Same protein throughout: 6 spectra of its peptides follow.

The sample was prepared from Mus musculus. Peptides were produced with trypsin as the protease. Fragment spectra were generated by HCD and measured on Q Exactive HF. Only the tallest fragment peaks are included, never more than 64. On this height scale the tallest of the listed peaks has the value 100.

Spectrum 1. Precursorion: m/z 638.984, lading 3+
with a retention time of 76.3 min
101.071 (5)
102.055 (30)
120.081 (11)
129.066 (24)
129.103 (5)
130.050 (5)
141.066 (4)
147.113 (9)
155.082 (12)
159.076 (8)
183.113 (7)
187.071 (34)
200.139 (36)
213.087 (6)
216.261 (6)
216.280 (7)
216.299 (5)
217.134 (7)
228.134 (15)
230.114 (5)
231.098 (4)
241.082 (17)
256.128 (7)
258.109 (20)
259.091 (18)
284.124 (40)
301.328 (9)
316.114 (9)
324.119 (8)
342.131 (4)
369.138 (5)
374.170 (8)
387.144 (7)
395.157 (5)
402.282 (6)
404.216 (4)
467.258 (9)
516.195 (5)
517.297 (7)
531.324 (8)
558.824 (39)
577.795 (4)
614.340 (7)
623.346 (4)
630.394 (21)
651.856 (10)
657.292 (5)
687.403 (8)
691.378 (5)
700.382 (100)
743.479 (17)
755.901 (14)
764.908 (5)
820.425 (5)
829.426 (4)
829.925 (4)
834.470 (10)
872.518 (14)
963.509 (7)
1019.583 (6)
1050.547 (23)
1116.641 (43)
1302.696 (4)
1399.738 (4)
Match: AGEEEPGEPFEIVERVK, 0.99
Peak labels: {"y1": 147.113, "y3": 402.282, "y4": 531.324, "y5": 630.394, "y6": 743.479, "y7": 872.518, "y8": 1019.583, "y9": 1116.641, "y9++": 558.824, "y10++": 623.346, "y11": 1302.696, "y11++": 651.856, "y12++": 700.382, "y13++": 764.908, "y14++": 829.426, "b2": 129.066, "b3": 258.109, "b5": 516.195, "y1-H2O": 129.103, "y10-H2O++": 614.340, "y12-H2O++": 691.378, "y13-H2O++": 755.901, "y14-H2O++": 820.425, "b4-H2O": 369.138, "a2": 101.071, "a3": 230.114, "PG internal": 155.082, "GE-CO internal": 159.076, "GE internal": 187.071, "EE-CO internal": 231.098, "EE-H2O internal": 241.082, "EE internal": 259.091, "EPG internal": 284.124, "GEE internal": 316.114, "EPF internal": 374.170, "PGEPFE internal": 657.292, "imm E": 102.055, "imm F": 120.081, "y14++ isotope": 829.925}

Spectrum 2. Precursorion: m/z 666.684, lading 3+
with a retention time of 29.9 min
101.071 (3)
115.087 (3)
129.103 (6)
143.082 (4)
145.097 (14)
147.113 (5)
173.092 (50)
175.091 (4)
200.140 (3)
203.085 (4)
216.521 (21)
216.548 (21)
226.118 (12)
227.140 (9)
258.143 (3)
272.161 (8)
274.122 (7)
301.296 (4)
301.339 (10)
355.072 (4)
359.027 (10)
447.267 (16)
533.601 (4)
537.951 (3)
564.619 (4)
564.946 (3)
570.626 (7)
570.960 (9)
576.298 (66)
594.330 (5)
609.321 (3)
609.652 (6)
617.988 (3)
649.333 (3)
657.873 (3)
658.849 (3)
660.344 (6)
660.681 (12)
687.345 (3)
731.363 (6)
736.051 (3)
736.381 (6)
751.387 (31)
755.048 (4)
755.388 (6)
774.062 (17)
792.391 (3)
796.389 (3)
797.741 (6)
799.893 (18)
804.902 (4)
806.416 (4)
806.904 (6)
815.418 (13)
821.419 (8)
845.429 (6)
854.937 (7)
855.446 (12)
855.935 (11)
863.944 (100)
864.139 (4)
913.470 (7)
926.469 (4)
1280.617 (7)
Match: TAVPQGQETLSRAPDGRSK, 0.99
Peak labels: {"y1": 147.113, "y4": 447.267, "y11++": 594.330, "y12++": 658.849, "y14++": 751.387, "y15++": 815.418, "y16++": 863.944, "y16+++": 576.298, "y17++": 913.470, "y17+++": 609.321, "b2": 173.092, "b3": 272.161, "b16++": 804.902, "b18++": 926.469, "y1-H2O": 129.103, "y15-H2O++": 806.416, "y15-NH3++": 806.904, "y16-H2O++": 854.937, "b16-NH3++": 796.389, "a2": 145.097, "precursor-H2O+++": 660.681, "PQ internal": 226.118, "imm Q": 101.071, "y17+++ isotope": 609.652, "y16-H2O++ isotope": 855.446}

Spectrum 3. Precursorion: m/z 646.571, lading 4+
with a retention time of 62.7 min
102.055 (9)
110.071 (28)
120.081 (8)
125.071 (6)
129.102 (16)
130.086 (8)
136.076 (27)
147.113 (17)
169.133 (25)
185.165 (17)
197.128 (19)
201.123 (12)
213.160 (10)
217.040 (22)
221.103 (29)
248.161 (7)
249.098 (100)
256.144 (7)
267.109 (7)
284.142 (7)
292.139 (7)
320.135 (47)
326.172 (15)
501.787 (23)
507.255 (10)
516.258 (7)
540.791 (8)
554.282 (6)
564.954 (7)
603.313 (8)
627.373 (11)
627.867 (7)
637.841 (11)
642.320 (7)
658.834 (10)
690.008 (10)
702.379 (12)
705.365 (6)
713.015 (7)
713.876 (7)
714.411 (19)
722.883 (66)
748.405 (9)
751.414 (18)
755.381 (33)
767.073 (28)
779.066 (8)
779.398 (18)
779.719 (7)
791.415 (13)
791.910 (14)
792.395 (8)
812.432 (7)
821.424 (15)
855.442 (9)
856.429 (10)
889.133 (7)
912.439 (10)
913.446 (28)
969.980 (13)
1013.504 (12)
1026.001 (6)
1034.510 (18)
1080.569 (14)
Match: (pyro)-QHAPVEIDEHPCIEVRVDRETK, 0.99
Peak labels: {"y1": 147.113, "y2": 248.161, "y8++": 501.787, "y12++": 722.883, "y13++": 791.415, "y15++": 913.446, "y16++": 969.980, "y17++": 1034.510, "y17+++": 690.008, "y19+++": 755.381, "y20+++": 779.066, "b2": 249.098, "b3": 320.135, "b5": 516.258, "y1-H2O": 129.102, "y1-NH3": 130.086, "y12-H2O++": 713.876, "a2": 221.103, "a3": 292.139, "precursor-NH3++++": 642.320, "PV-CO internal": 169.133, "PV internal": 197.128, "EH internal": 267.109, "PVE internal": 326.172, "PVEID internal": 554.282, "imm E": 102.055, "imm H": 110.071, "y20+++ isotope": 779.398, "y13++ isotope": 791.910}

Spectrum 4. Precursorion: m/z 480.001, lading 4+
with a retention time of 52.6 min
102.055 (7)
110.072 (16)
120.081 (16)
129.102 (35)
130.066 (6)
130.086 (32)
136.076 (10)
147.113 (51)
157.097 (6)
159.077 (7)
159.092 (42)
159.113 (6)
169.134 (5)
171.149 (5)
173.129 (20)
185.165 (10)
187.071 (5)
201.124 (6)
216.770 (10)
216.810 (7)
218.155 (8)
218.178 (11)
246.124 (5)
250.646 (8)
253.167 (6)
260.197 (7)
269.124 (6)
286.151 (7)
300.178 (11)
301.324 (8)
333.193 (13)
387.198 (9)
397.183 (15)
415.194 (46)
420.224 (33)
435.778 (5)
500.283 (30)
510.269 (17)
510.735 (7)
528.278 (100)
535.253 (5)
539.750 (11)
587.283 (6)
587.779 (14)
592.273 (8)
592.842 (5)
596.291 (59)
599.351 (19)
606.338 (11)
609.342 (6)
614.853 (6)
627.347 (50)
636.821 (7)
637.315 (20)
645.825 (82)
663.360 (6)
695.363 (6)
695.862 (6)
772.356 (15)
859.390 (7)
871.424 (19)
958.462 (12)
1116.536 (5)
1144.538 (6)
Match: ERELVVLRSENGDSWK, 0.99
Peak labels: {"y1": 147.113, "y2": 333.193, "y3": 420.224, "y4": 535.253, "y5": 592.273, "y9++": 539.750, "y10++": 596.291, "y11++": 645.825, "y12++": 695.363, "b2": 286.151, "b3": 415.194, "b4": 528.278, "b5": 627.347, "b10++": 606.338, "b11++": 663.360, "y1-H2O": 129.102, "y1-NH3": 130.086, "y10-H2O++": 587.283, "y10-NH3++": 587.779, "y11-H2O++": 636.821, "y11-NH3++": 637.315, "b2-NH3": 269.124, "b3-H2O": 397.183, "b4-H2O": 510.269, "b5-H2O": 609.342, "a1": 102.055, "a3": 387.198, "a4": 500.283, "a5": 599.351, "imm W": 159.092, "y12++ isotope": 695.862}

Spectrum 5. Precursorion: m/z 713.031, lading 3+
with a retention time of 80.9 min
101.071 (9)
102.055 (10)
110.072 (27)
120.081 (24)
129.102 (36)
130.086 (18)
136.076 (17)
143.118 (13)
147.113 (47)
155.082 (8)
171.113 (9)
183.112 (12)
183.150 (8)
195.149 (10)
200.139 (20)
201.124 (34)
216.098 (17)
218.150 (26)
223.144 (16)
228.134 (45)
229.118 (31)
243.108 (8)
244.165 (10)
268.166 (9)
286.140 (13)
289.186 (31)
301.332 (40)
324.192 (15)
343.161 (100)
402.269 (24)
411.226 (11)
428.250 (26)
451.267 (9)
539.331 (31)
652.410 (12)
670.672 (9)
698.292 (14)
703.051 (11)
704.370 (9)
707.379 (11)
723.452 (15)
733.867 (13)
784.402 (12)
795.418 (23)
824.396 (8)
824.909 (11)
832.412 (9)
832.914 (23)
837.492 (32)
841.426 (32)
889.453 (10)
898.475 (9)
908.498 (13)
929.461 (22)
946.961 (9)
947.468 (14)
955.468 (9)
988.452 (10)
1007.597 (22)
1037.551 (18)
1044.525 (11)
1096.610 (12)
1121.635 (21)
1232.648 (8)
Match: GGIDINTCNQNGLNALHLAAK, 0.99
Peak labels: {"y1": 147.113, "y2": 218.150, "y3": 289.186, "y4": 402.269, "y5": 539.331, "y6": 652.410, "y7": 723.452, "y8": 837.492, "y10": 1007.597, "y11": 1121.635, "y14++": 733.867, "y15++": 784.402, "y16++": 841.426, "y18++": 955.468, "b3": 228.134, "b4": 343.161, "y1-H2O": 129.102, "y1-NH3": 130.086, "y2-NH3": 201.124, "y16-H2O++": 832.412, "y16-NH3++": 832.914, "y17-NH3++": 889.453, "y18-NH3++": 946.961, "a3": 200.139, "GI-CO internal": 143.118, "GI internal": 171.113, "NT internal": 216.098, "ID internal": 229.118, "NQ internal": 243.108, "GID internal": 286.140, "imm Q": 101.071, "imm H": 110.072, "y18-NH3++ isotope": 947.468}

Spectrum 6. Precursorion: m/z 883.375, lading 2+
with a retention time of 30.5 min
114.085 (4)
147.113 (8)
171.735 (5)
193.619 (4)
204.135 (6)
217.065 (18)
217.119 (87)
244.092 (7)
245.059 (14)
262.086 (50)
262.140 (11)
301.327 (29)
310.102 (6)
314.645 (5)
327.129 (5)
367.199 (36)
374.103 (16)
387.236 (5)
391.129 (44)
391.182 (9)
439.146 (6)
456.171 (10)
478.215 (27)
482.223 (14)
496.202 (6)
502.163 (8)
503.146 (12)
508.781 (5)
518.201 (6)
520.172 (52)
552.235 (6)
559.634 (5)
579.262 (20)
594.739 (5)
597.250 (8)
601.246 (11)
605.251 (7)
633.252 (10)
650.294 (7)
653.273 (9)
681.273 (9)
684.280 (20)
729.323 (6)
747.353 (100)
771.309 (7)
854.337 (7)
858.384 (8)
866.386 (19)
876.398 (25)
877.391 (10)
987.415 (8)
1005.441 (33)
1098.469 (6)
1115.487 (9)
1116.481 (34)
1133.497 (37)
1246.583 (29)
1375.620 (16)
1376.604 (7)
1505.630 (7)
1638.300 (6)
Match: M(ox)NEEIQEEPATSEDK, 0.99
Peak labels: {"y1": 147.113, "y2": 262.140, "y3": 391.182, "y4": 478.215, "y5": 579.262, "y6": 650.294, "y7": 747.353, "y8": 876.398, "y9": 1005.441, "y10": 1133.497, "y11": 1246.583, "y12": 1375.620, "b2": 262.086, "b3": 391.129, "b4": 520.172, "b5": 633.252, "y8-H2O": 858.384, "y10-H2O": 1115.487, "y10-NH3": 1116.481, "b2-NH3": 245.059, "b3-CH4SO": 327.129, "b3-NH3": 374.103, "b4-CH4SO": 456.171, "b4-H2O": 502.163, "b4-NH3": 503.146, "NE internal": 244.092, "PATSED internal": 601.246}

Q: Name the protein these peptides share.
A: Ankyrin-2 (Ank2, Q8C8R3).